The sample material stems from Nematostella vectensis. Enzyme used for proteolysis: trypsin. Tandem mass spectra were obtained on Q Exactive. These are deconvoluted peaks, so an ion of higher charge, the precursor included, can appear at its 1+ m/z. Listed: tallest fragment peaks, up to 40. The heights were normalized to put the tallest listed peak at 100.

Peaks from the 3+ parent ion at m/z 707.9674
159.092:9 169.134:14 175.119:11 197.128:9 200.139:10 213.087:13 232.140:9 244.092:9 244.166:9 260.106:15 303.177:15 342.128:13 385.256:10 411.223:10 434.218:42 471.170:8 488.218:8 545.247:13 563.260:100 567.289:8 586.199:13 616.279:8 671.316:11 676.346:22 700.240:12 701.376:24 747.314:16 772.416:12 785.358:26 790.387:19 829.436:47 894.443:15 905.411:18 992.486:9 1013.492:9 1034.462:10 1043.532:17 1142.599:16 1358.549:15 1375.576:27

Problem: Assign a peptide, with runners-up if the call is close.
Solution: AGMLDQMPDEEDNIEMAGR
Chance of being right: 0.99

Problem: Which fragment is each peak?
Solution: y1 at 175.119, int PD at 213.087, y2 at 232.140, int DQ at 244.092, b3 at 260.106, y3 at 303.177, int PDE at 342.128, y4 at 434.218, int PDEE at 471.170, b5 at 488.218, y5-H2O at 545.247, y5 at 563.260, int PDEED at 586.199, b6 at 616.279, y6 at 676.346, int PDEEDN at 700.240, b7 at 747.314, y7 at 790.387, y8 at 905.411, y9 at 1034.462, y12-NH3 at 1358.549, y12 at 1375.576